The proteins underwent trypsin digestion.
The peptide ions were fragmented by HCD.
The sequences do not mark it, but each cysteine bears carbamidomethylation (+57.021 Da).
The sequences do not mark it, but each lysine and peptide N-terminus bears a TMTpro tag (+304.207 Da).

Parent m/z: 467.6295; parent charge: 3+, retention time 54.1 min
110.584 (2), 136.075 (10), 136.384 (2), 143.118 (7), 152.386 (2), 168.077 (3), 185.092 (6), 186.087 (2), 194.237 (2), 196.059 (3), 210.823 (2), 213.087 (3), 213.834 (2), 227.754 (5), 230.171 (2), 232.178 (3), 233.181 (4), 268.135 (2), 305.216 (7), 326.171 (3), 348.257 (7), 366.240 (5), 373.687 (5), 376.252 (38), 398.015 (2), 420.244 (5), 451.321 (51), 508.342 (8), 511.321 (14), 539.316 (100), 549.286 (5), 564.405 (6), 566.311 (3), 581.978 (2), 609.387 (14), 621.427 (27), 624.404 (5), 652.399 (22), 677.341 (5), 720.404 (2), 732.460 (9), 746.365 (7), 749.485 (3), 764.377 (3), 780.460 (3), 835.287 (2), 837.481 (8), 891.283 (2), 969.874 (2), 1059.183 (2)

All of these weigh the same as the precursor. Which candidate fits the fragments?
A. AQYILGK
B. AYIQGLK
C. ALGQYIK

B, peptide AYIQGLK. Matched fragment ions of the b and y series: 5 for A, 9 for B and 4 for C.

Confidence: 99%
Peak identities: y1 +K = 451.321, y2 +L = 564.405, y3 +G = 621.427, y4 +Q = 749.485, b1 +A = 376.252, b2 +Y = 539.316, b3 +I = 652.399, b4 +Q = 780.460, b5 +G = 837.481, y4-NH3 = 732.460, a1 = 348.257, a2 = 511.321, a3 = 624.404, QG internal = 186.087, immonium Y = 136.075, tag ion = 305.216